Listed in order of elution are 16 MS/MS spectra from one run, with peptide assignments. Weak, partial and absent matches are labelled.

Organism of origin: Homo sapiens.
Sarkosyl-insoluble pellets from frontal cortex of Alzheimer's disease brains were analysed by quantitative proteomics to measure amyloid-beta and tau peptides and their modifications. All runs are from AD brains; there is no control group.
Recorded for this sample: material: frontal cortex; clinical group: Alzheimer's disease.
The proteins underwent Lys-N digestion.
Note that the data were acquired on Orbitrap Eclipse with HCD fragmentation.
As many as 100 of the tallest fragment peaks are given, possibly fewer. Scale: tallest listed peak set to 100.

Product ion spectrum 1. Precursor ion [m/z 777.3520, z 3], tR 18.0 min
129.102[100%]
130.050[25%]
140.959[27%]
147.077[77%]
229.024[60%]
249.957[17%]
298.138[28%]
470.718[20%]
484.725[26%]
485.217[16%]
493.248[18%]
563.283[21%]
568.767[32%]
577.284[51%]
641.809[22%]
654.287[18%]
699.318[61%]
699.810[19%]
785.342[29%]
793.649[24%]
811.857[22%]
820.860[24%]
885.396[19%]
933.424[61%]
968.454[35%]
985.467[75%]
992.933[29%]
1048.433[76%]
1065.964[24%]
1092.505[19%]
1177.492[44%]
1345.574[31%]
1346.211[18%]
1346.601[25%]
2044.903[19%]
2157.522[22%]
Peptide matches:
1) KADAGKEGNNPAEN[Deamidated]GDAKTDQAQ | probable
Calculated monoisotopic mass: 2329.0418 Da
Measured neutral mass: 2329.034 Da
Interpreted peaks: 147.08 -> y(1), 985.47 -> b(10), 933.42 -> y(9), 699.32 -> b(14)++, 577.28 -> b(12)++, 1177.49 -> y(11), 968.45 -> b(10)-NH3, 568.77 -> b(12)-NH3++, 1345.57 -> y(13), 785.34 -> b(16)++, 992.93 -> b(20)++, 298.14 -> b(3)-NH3, 484.73 -> b(10)-NH3++, 130.05 -> y(1)-NH3, 1065.96 -> y(21)++, 820.86 -> b(17)++, 811.86 -> b(17)-H2O++, 641.81 -> b(13)++, 1092.51 -> b(22)++, 493.25 -> b(10)++

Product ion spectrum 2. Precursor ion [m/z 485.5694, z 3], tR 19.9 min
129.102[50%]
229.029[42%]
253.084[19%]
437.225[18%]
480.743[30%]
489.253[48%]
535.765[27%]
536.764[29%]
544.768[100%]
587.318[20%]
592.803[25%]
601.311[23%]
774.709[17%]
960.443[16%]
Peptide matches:
1) KSRSPSTESQLM[Oxidation]S selected as M+1 | probable
Calculated monoisotopic mass: 1452.6879 Da
Measured neutral mass: 1453.686 Da (M+1 peak)
Interpreted peaks: 544.77 -> b(10)++, 480.74 -> b(9)++, 535.77 -> b(10)-H2O++, 592.80 -> b(11)-NH3++, 601.31 -> b(11)++, 253.08 -> y(2), 437.23 -> b(8)++

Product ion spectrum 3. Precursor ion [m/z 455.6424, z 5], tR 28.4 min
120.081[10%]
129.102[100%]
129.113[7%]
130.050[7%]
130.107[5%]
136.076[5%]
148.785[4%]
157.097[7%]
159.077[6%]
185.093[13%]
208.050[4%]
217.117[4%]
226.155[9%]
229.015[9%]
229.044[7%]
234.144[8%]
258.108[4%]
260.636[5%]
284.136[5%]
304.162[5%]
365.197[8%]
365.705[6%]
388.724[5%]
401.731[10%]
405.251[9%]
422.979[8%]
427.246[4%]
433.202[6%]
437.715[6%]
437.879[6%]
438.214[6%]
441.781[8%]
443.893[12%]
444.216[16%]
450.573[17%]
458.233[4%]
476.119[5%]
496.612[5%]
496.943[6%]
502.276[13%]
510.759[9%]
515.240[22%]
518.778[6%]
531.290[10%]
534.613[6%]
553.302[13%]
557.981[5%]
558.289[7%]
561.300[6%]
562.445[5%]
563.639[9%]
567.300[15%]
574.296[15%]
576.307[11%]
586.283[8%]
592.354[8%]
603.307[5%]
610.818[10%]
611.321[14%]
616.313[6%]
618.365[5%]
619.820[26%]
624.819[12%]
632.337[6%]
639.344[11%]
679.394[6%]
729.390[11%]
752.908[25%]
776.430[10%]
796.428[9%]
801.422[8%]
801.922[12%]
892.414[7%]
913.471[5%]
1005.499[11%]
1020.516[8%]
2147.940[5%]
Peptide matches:
1) KEN[Deamidated]AAAPSPVRAPAPSPAKEER | probable
Calculated monoisotopic mass: 2273.1764 Da
Measured neutral mass: 2273.176 Da
Interpreted peaks: 752.91 -> y(14)++, 515.24 -> b(5), 444.22 -> b(4), 502.28 -> y(14)+++, 729.39 -> y(6), 531.29 -> y(15)+++, 563.64 -> y(16)+++, 796.43 -> y(15)++, 586.28 -> b(6), 592.35 -> internal-PVRAPA, 365.20 -> y(6)++, 129.11 -> R immonium, 558.29 -> a(6), 561.30 -> y(4), 632.34 -> y(5), 433.20 -> y(3), 913.47 -> y(8), 304.16 -> y(2), 258.11 -> internal-N[Deamidated]AA

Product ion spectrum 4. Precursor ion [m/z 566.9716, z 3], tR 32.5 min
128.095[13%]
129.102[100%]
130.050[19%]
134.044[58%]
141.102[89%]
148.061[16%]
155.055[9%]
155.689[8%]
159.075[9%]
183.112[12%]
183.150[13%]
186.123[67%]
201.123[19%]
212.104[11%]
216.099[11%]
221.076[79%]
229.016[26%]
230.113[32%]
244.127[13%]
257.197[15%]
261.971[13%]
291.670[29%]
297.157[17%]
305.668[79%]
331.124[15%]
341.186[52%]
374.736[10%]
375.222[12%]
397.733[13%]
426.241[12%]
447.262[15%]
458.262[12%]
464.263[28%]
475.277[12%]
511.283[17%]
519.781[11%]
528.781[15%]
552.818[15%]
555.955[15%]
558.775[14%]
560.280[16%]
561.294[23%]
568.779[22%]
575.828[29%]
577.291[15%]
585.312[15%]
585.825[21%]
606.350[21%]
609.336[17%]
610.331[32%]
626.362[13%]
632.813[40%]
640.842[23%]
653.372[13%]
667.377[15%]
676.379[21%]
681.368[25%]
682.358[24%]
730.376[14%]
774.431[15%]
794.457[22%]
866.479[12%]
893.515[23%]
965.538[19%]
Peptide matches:
1) [Carbamidomethyl]-KVTSHAIVKEVTQSD | possible
2) KVTSH[Carbamidomethyl]AIVKEVTQSD | unlikely
3) K[Carbamidomethyl]VTSHAIVKEVTQSD | unlikely
The peaks do not settle the modification site.
Measured neutral mass: 1697.893 Da
Interpreted peaks, taking the likeliest candidate: 221.08 -> y(2), 305.67 -> b(5)++, 186.12 -> b(1), 134.04 -> y(1), 341.19 -> b(6)++, 610.33 -> b(5), 575.83 -> b(10)++, 681.37 -> b(6), 561.29 -> parent-NH3+++, 893.52 -> b(8), 794.46 -> b(7), 297.16 -> b(5)-NH3++, 447.26 -> b(8)++, 667.38 -> b(12)-NH3++, 774.43 -> b(14)-H2O++, 331.12 -> y(3)-H2O, 257.20 -> a(2), 397.73 -> b(7)++, 653.37 -> a(6), 458.26 -> internal-KEVT

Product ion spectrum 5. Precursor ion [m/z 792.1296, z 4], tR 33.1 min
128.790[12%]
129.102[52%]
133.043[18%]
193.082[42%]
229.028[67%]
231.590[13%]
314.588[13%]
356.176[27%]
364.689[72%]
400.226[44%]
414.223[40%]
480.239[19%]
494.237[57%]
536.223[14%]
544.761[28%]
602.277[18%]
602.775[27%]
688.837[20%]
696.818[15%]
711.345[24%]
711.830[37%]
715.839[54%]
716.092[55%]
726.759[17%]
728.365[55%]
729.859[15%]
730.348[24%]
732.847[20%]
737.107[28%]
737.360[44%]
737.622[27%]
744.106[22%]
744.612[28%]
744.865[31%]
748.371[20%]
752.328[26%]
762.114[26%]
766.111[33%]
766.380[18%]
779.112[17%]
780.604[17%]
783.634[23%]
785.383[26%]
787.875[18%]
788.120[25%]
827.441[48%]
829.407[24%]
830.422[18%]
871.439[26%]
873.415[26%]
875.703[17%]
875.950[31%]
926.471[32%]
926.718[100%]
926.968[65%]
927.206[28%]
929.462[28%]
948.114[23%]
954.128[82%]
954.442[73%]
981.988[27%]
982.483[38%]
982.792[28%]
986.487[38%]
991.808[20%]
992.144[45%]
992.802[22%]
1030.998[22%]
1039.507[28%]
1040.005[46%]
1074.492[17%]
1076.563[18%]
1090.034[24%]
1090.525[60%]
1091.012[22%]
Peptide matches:
1) KDRVNDVC[Carbamidomethyl]TN[Deamidated]GQDLIKKNNHHEENISS | probable
Calculated monoisotopic mass: 3164.4905 Da
Measured neutral mass: 3164.489 Da
Interpreted peaks: 954.13 -> b(24)+++, 364.69 -> b(6)++, 494.24 -> b(8)++, 728.37 -> b(6), 827.44 -> b(7), 1040.01 -> y(18)++ 13C, 992.14 -> b(25)+++ 13C, 400.23 -> b(3), 193.08 -> y(2), 414.22 -> b(7)++, 982.48 -> y(17)++ 13C, 544.76 -> b(9)++, 929.46 -> b(16)++, 1039.51 -> y(18)++, 356.18 -> b(6)-NH3++, 981.99 -> y(17)++, 752.33 -> b(13)++, 788.12 -> parent-NH3++++ 13C, 1090.03 -> y(19)++, 711.35 -> b(6)-NH3, 1031.00 -> y(18)-NH3++, 991.81 -> b(25)+++, 766.38 -> y(13)-H2O++, 787.88 -> parent-NH3++++, 602.28 -> b(10)++, 133.04 -> C(cam) immonium

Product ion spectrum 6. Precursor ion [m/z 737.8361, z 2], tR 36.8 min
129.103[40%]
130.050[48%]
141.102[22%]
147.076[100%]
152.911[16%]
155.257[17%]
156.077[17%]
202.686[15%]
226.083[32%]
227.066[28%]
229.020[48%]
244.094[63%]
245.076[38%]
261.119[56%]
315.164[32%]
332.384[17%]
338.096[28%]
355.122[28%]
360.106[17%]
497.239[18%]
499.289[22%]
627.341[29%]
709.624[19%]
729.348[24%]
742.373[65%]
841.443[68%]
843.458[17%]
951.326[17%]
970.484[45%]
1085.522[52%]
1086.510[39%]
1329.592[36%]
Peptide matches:
1) KE[Carbamidomethyl]ALQDVEDENQ | possible
2) [Carbamidomethyl]-KEALQDVEDENQ | unlikely
The peaks do not settle the modification site.
Measured neutral mass: 1473.658 Da
Interpreted peaks, taking the likeliest candidate: 147.08 -> y(1), 841.44 -> b(7), 742.37 -> b(6), 244.09 -> y(2)-NH3, 261.12 -> y(2), 1085.52 -> b(9), 130.05 -> y(1)-NH3, 970.48 -> b(8), 245.08 -> internal-ED, 315.16 -> b(2), 627.34 -> b(5), 227.07 -> internal-ED-H2O, 499.29 -> b(4)

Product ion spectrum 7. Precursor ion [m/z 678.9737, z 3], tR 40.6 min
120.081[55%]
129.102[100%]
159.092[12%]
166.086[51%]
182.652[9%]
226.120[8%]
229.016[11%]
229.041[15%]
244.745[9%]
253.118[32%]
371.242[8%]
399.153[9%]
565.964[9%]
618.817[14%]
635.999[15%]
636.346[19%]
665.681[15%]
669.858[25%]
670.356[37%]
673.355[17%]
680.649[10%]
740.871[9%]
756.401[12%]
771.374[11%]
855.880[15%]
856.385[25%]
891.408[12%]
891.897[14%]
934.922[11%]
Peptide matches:
1) KNKPGPNIESGNEDDDASF selected as M+1 | probable
Calculated monoisotopic mass: 2032.8974 Da
Measured neutral mass: 2033.899 Da (M+1 peak)
Interpreted peaks: 120.08 -> F immonium, 166.09 -> y(1), 253.12 -> y(2), 856.39 -> b(16)++ 13C, 855.88 -> b(16)++, 618.82 -> b(12)++, 891.41 -> b(17)++, 934.92 -> b(18)++, 226.12 -> b(2)-NH3, 371.24 -> b(3)

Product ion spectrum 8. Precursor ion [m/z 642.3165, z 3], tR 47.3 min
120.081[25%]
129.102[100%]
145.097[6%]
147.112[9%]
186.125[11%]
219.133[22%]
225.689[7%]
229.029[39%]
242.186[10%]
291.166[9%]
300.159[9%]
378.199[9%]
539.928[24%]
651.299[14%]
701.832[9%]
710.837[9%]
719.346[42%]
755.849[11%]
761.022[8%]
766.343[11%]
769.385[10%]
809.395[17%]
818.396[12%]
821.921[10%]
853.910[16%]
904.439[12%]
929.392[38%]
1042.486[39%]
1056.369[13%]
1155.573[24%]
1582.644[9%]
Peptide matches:
1) KEM[Oxidation]KN[Deamidated]GLSRDFNPTATV | likely
2) KEM[Oxidation]KNGLSRDFN[Deamidated]PTATV | unlikely
The peaks do not settle the modification site.
Measured neutral mass: 1923.928 Da
Interpreted peaks, taking the likeliest candidate: 719.35 -> b(12)++, 120.08 -> F immonium, 219.13 -> y(2), 809.40 -> b(14)-H2O++, 853.91 -> b(15)++, 904.44 -> b(16)++, 818.40 -> b(7), 710.84 -> b(12)-NH3++

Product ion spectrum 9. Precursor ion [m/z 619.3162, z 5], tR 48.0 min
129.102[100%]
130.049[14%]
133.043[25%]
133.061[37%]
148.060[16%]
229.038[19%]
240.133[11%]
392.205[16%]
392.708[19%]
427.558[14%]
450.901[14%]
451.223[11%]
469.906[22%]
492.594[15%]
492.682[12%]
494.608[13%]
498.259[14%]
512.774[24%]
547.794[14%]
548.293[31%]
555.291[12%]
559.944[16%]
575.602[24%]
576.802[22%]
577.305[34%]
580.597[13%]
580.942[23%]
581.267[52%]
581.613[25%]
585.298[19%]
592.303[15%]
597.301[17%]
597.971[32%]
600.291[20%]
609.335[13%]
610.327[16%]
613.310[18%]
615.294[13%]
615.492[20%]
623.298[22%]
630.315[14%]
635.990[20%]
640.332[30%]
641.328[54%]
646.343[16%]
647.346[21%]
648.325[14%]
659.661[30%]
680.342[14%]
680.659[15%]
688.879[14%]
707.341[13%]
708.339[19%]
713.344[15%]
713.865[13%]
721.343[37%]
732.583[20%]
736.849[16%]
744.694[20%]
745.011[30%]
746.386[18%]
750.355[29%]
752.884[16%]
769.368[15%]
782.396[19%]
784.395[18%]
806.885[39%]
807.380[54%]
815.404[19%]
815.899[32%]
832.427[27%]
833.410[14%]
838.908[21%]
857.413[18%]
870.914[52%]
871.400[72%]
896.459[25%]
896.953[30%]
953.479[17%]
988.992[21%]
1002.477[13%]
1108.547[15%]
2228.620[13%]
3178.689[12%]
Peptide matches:
1) KTAQRADLQNHLDTAQNALQDKQQELN selected as M+1 | probable
Calculated monoisotopic mass: 3090.5443 Da
Measured neutral mass: 3091.545 Da (M+1 peak)
Interpreted peaks: 133.06 -> y(1), 597.97 -> b(16)+++, 896.95 -> b(16)++ 13C, 659.66 -> b(18)+++, 832.43 -> b(15)++, 896.46 -> b(16)++, 988.99 -> b(18)++, 635.99 -> b(17)+++, 585.30 -> y(10)-NH3++, 857.41 -> y(7)-NH3, 746.39 -> b(13)++, 953.48 -> b(17)++, 688.88 -> b(12)++, 498.26 -> b(9)-NH3++, 1002.48 -> y(8), 555.29 -> b(15)+++

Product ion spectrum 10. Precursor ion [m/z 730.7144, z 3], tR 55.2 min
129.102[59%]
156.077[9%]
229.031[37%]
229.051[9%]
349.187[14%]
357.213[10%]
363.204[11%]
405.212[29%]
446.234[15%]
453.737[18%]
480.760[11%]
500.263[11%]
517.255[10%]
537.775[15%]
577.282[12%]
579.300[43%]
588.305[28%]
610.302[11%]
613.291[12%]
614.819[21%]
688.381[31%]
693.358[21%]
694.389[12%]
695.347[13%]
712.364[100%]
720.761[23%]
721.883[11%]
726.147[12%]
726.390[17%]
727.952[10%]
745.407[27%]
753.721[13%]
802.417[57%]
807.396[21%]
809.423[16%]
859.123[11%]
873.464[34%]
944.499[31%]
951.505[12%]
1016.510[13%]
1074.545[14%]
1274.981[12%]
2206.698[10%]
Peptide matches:
1) KPSQD[Carbamidomethyl]VPPPATAAAGGPPHPQL | likely
Measured neutral mass: 2189.121 Da
Interpreted peaks: 712.36 -> b(6), 802.42 -> y(8), 579.30 -> b(11)-H2O++, 873.46 -> y(9), 688.38 -> y(6), 944.50 -> y(10), 405.21 -> b(7)++, 588.31 -> b(11)++, 745.41 -> y(7), 614.82 -> b(12)-H2O++, 453.74 -> b(8)++, 809.42 -> b(7), 537.78 -> b(10)++, 1074.55 -> b(10), 695.35 -> b(6)-NH3, 613.29 -> b(5), 363.20 -> internal-PPPA, 357.21 -> y(3)

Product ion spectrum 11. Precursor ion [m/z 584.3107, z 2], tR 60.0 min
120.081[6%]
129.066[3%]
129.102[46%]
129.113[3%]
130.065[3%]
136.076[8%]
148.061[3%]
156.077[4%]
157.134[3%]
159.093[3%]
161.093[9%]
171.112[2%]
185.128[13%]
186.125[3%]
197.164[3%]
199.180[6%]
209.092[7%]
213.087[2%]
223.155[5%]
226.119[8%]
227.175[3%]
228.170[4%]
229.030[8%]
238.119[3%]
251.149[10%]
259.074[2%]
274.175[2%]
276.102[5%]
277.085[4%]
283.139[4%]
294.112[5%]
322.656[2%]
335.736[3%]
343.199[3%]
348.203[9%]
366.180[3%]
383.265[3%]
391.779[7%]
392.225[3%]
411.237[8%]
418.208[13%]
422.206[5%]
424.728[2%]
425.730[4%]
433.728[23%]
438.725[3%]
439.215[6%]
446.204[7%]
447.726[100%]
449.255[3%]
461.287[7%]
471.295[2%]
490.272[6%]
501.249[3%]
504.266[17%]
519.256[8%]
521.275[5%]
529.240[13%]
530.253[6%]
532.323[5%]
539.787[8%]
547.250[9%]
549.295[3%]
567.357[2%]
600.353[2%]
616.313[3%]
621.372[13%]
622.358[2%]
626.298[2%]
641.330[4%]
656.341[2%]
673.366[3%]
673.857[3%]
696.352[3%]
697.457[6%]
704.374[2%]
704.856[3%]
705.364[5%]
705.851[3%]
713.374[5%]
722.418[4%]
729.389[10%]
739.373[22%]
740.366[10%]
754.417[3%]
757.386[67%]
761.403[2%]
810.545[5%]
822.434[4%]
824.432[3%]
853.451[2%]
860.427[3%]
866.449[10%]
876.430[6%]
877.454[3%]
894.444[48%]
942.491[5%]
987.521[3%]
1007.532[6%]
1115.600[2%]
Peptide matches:
1) KN[Ammonia-loss]GYTPLHIAA | likely
Measured neutral mass: 1166.607 Da
Interpreted peaks: 447.73 -> b(8)++, 757.39 -> b(7), 894.44 -> b(8), 739.37 -> b(7)-H2O, 504.27 -> b(9)++, 185.13 -> internal-IA, 418.21 -> a(4), 621.37 -> y(6), 529.24 -> b(5)-H2O, 729.39 -> a(7), 251.15 -> internal-LH, 740.37 -> b(7)-NH3, 866.45 -> a(8), 348.20 -> internal-PLH, 161.09 -> y(2), 547.25 -> b(5), 136.08 -> Y immonium, 226.12 -> b(2), 411.24 -> y(4), 519.26 -> a(5), 539.79 -> b(10)++, 446.20 -> b(4), 461.29 -> internal-PLHI, 209.09 -> b(2)-NH3, 439.22 -> b(8)-NH3++, 876.43 -> b(8)-H2O, 1007.53 -> b(9), 942.49 -> y(9), 532.32 -> internal-PLHIA, 223.16 -> internal-LH-CO, 283.14 -> b(3), 722.42 -> y(7), 157.13 -> internal-IA-CO, 438.73 -> b(8)-H2O++, 322.66 -> b(6)++, 626.30 -> b(6)-H2O, 274.18 -> y(3)

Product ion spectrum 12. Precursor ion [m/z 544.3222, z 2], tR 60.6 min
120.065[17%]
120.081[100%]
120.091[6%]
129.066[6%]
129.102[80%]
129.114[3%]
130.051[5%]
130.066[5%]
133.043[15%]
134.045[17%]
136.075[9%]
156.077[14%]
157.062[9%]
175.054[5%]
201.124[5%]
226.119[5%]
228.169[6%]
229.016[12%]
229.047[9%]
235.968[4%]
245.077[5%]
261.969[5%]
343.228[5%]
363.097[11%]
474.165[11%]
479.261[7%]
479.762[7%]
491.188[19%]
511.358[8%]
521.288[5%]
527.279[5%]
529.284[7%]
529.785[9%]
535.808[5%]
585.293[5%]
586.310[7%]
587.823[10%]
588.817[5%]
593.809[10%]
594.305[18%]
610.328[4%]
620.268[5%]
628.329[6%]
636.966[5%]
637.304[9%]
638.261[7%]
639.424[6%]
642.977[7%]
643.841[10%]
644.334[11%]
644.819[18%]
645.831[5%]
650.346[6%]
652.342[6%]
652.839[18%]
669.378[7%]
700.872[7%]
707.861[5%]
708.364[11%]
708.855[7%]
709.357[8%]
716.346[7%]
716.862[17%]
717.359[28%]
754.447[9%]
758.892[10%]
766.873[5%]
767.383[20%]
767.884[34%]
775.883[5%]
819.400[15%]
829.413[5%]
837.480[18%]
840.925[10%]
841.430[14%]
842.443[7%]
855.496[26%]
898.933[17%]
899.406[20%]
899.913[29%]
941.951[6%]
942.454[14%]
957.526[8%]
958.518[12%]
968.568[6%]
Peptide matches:
1) KVLGLQDTIT | probable
Calculated monoisotopic mass: 1086.6285 Da
Measured neutral mass: 1086.630 Da
Interpreted peaks: 855.50 -> b(8), 837.48 -> b(8)-H2O, 120.07 -> y(1), 754.45 -> b(7), 511.36 -> b(5), 639.42 -> b(6), 228.17 -> b(2), 968.57 -> b(9), 535.81 -> parent-NH3++

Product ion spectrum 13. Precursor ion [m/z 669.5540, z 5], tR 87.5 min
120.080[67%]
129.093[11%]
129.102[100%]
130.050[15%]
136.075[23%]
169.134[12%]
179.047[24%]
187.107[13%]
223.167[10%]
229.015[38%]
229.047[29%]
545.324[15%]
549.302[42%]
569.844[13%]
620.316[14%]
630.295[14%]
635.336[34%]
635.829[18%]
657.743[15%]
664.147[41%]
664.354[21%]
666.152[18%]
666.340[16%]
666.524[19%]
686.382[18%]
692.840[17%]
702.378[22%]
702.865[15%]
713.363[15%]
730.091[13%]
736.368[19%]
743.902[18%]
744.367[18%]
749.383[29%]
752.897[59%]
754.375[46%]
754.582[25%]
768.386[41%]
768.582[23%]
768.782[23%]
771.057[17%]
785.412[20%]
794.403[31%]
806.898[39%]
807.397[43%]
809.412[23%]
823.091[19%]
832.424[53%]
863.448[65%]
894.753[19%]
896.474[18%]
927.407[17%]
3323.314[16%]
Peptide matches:
1) KRTLGLGSLYGENDLLDLDGDPLRERQVAE selected as M+1 | probable
Calculated monoisotopic mass: 3341.7215 Da
Measured neutral mass: 3342.734 Da (M+1 peak)
Interpreted peaks: 863.45 -> y(15)++, 752.90 -> b(14)++, 807.40 -> y(14)++ 13C, 549.30 -> y(9)++, 806.90 -> y(14)++, 635.34 -> y(11)++, 749.38 -> y(13)++, 136.08 -> Y immonium, 686.38 -> b(13)-H2O++, 744.37 -> b(14)-NH3++, 692.84 -> y(12)++, 130.05 -> y(1)-H2O, 545.32 -> b(10)++, 713.36 -> y(6)-H2O

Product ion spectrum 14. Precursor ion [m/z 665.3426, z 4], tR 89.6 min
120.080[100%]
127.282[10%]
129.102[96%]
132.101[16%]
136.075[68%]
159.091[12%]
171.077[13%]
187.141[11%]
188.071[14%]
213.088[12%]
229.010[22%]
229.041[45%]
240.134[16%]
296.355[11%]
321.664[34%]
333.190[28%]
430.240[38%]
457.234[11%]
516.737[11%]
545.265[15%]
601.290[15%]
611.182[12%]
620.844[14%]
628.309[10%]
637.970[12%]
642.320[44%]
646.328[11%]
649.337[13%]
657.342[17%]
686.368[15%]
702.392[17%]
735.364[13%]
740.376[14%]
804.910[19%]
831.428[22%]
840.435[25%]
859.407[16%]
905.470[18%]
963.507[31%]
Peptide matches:
1) KNVDLSTFYQNRAAAFEQLQKW selected as M+1 | probable
Calculated monoisotopic mass: 2656.3398 Da
Measured neutral mass: 2657.341 Da (M+1 peak)
Interpreted peaks: 120.08 -> F immonium, 136.08 -> Y immonium, 333.19 -> y(2), 840.44 -> b(15)++, 831.43 -> y(6), 804.91 -> b(14)++, 905.47 -> b(8), 702.39 -> y(5), 159.09 -> W immonium, 457.23 -> b(4)

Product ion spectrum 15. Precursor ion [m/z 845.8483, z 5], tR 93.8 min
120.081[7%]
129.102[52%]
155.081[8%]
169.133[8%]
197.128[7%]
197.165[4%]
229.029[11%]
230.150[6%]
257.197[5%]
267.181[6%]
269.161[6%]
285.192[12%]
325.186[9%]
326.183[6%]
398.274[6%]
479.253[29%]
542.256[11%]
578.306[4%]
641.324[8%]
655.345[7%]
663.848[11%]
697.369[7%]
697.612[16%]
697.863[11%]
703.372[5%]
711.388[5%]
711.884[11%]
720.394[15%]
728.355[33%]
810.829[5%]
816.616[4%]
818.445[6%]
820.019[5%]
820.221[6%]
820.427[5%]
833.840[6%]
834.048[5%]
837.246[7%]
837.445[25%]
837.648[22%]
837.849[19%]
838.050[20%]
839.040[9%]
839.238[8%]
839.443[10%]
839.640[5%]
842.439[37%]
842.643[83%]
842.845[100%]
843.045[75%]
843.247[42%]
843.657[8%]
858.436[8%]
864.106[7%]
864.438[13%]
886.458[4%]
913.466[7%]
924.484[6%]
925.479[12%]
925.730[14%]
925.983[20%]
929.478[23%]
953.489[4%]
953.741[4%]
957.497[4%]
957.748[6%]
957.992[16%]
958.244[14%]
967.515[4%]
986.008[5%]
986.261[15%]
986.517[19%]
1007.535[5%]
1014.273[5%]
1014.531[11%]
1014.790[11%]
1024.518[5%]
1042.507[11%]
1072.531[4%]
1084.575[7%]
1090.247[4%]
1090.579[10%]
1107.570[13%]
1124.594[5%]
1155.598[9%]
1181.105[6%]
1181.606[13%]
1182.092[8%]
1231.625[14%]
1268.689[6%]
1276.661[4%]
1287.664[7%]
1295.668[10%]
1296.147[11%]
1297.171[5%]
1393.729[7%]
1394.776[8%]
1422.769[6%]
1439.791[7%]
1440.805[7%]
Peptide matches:
1) [Carbamyl]-KLLEGEENRITIPVQTFSNLQIRETSLDTKSVSEGHL | possible
Measured neutral mass: 4224.205 Da
Interpreted peaks: 842.44 -> b(7), 728.36 -> y(7), 479.25 -> y(9)++, 929.48 -> y(25)+++, 720.39 -> b(12)++, 1231.63 -> y(22)++, 864.44 -> y(23)+++ 13C, 1107.57 -> y(20)++, 1181.61 -> y(21)++ 13C, 285.19 -> b(2), 711.88 -> b(12)-NH3++, 542.26 -> y(5), 663.85 -> b(11)++, 1090.58 -> y(29)+++, 1295.67 -> y(23)++, 325.19 -> internal-PVQ, 641.32 -> y(6), 120.08 -> F immonium, 864.11 -> y(23)+++, 655.35 -> b(11)-NH3++, 1440.81 -> b(12) 13C, 1393.73 -> y(25)++, 1439.79 -> b(12), 398.27 -> b(3), 269.16 -> y(2), 326.18 -> y(3), 267.18 -> b(2)-H2O, 1422.77 -> b(12)-NH3, 924.48 -> b(16)-NH3++, 1181.11 -> y(21)++, 818.45 -> b(14)++, 257.20 -> a(2), 711.39 -> b(12)-H2O++, 1090.25 -> b(28)+++, 957.50 -> y(9), 1072.53 -> y(10), 886.46 -> y(16)++, 1276.66 -> y(34)+++

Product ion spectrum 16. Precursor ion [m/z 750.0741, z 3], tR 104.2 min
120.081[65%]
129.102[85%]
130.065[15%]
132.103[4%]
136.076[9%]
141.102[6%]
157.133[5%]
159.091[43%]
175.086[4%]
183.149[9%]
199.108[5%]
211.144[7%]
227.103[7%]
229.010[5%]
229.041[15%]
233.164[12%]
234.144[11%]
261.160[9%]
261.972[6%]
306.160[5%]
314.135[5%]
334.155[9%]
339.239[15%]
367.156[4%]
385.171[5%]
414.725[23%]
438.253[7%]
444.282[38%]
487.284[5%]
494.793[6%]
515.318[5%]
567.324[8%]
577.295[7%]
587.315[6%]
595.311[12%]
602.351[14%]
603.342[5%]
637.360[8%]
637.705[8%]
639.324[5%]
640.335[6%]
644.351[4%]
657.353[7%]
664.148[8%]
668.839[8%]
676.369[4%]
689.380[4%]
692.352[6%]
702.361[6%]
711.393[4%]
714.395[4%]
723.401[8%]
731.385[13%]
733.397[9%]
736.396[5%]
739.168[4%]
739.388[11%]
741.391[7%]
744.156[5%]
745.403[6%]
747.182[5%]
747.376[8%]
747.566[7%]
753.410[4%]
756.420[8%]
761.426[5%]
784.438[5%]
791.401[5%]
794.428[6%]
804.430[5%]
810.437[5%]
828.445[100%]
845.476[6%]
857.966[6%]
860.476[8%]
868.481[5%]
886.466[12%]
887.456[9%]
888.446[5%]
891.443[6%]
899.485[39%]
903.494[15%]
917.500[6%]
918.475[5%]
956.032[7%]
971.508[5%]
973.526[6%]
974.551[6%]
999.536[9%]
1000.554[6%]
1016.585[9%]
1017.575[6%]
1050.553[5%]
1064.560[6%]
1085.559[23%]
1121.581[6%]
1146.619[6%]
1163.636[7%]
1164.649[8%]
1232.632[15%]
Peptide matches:
1) KK[Carbamyl]EDLVFIFWAPESAPLKS | likely
Measured neutral mass: 2247.200 Da
Interpreted peaks: 828.45 -> y(8), 120.08 -> F immonium, 159.09 -> W immonium, 899.49 -> y(9), 444.28 -> y(4), 1085.56 -> y(10), 414.73 -> y(8)++, 903.49 -> b(7), 1232.63 -> y(11), 339.24 -> internal-PLK, 602.35 -> y(6), 731.39 -> y(7), 595.31 -> internal-PESAPL, 886.47 -> b(7)-NH3, 233.16 -> internal-FI-CO, 234.14 -> y(2), 739.39 -> b(6)-NH3, 261.16 -> internal-FI, 334.16 -> internal-FW, 183.15 -> internal-PL-CO, 1016.59 -> b(8), 756.42 -> b(6), 1164.65 -> b(9) 13C, 657.35 -> b(5), 227.10 -> internal-PE, 211.14 -> internal-PL, 1163.64 -> b(9), 1146.62 -> b(9)-NH3, 640.34 -> b(5)-NH3, 515.32 -> y(5), 314.14 -> internal-PES, 810.44 -> y(8)-H2O, 306.16 -> internal-FW-CO, 199.11 -> internal-PE-CO, 385.17 -> internal-APES